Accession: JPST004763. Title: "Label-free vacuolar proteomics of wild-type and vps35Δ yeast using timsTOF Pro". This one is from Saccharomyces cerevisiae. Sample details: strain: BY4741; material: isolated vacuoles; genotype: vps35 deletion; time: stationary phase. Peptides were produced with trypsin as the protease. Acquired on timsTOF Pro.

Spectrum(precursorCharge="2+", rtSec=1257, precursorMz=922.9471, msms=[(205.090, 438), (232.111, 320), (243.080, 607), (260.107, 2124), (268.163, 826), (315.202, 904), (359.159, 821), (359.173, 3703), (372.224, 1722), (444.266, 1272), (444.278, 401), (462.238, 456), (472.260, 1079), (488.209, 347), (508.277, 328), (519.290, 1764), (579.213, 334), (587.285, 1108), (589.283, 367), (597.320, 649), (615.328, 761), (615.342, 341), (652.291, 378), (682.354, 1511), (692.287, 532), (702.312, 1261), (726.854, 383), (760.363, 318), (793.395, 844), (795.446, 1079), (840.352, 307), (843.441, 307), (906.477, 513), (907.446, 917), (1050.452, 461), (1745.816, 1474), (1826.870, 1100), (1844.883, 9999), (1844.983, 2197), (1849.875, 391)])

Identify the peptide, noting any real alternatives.
VC[Carbamidomethyl]VLDDGYQLYFGPAK
Probability: 99%

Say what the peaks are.
y3 (315.202); y4 (372.224); y5 (519.290); y6 (682.354); y7 (795.446); y14++ (793.395); y15 (1745.816); b2 (260.107); b3 (359.173); b4 (472.260); b5 (587.285); b6 (702.312); b9 (1050.452); y8-NH3 (906.477); a2 (232.111); a4 (444.266); parent (1844.883)

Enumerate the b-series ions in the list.
b2, b3, b4, b5, b6 and b9.

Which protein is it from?
ATP-dependent permease PDR15 (PDR15, Q04182), residues 390 to 405.

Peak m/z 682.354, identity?
Peak at m/z 682.354, assigned y6: the last 6 residues (YFGPAK), charge 1+.

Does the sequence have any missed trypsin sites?
No, none.